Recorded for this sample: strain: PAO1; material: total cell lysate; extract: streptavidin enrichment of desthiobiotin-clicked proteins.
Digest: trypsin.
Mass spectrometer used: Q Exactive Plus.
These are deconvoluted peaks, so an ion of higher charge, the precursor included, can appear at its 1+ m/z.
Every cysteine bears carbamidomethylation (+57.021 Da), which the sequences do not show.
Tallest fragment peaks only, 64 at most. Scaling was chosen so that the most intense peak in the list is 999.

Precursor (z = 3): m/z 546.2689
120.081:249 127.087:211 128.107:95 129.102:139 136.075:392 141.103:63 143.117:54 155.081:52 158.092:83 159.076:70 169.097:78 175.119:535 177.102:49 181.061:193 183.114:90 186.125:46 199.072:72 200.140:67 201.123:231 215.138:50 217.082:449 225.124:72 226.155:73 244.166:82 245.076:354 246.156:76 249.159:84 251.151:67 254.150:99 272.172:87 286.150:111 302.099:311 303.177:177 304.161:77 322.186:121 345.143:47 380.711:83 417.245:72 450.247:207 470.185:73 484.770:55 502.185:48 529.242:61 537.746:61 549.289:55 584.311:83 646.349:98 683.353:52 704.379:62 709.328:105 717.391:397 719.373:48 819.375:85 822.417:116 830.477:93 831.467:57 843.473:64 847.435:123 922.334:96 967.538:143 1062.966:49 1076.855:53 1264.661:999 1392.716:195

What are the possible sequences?
#1 DEGAPAEHLATLEQR - secure

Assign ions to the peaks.
141.103 AP-28 internal
158.092 y1-17
169.097 AP internal
175.119 y1
215.138 TL internal
217.082 a2
245.076 b2
251.151 HL internal
286.150 y2-17
302.099 b3
303.177 y2
322.186 HLA internal
470.185 b5
537.746 b11-18^2+
584.311 y10^2+
646.349 y5
717.391 y6
830.477 y7
967.538 y8
1264.661 y11
1392.716 y13

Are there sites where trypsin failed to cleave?
No site was missed.

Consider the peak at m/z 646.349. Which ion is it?
That's y5 at m/z 646.349, in other words the last 5 residues (TLEQR), charge 1+.

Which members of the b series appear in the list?
b2, b3 and b5.

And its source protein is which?
Glucose-6-phosphate 1-dehydrogenase (zwf, O68282), residues 50 to 64.